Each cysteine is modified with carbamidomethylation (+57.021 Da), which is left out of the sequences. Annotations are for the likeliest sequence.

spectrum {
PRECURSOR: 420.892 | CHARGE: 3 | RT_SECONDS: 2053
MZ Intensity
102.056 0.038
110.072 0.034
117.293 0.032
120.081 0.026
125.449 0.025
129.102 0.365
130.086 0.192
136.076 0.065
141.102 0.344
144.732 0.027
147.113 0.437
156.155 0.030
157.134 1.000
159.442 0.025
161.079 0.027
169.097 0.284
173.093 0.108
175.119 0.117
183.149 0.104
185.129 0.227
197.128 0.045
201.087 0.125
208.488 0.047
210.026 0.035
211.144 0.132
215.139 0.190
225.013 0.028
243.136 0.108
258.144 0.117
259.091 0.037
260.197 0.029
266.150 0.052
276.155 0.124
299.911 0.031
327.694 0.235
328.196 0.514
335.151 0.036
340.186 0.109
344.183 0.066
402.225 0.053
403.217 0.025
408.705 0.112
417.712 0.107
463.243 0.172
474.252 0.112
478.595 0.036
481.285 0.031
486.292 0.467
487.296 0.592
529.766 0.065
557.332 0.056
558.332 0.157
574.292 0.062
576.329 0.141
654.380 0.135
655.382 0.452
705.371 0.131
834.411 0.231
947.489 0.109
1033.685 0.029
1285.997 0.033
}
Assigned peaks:
175.119 → y1 +R
335.151 → y2 +C
463.243 → y3 +K
576.329 → y4 +I
705.371 → y5 +E
834.411 → y6 +E
417.712 → y6^2+
947.489 → y7 +I
474.252 → y7^2+
574.292 → y9^2+ +AE
185.129 → b2 +LA
344.183 → y5-H2O^2+
408.705 → y6-H2O^2+
529.766 → y8-H2O^2+
157.134 → a2
102.056 → imm E
Rank 1: LAEIEEIKCR
ID confidence: secure
Mods: only the fixed ones
Chemical formula: C53H93N15O18S
Explained intensity: 31%
Bond coverage: 9 of 9
Organism: Homo sapiens
Precursor neutral mass: 1259.654 Da

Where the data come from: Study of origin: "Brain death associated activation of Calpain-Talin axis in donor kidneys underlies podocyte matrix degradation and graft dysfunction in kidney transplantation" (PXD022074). Source organism: Homo sapiens. The study asks whether proteolytic degradation of podocyte cytoskeletal proteins in kidneys donated after brain death relates to post-transplant graft dysfunction. Pooled donor kidney biopsies from suboptimal and good outcome groups were separated by SDS-PAGE, and gel lanes were cut into slices for protein topography and migration analysis (PROTOMAP). Each pool was run in two aliquot lanes. Sample details: run type: fraction series; material: kidney cortex biopsy, pooled; fraction: gel slice 05. Proteolytic enzyme: trypsin. Tandem mass spectra were obtained on Q Exactive HF.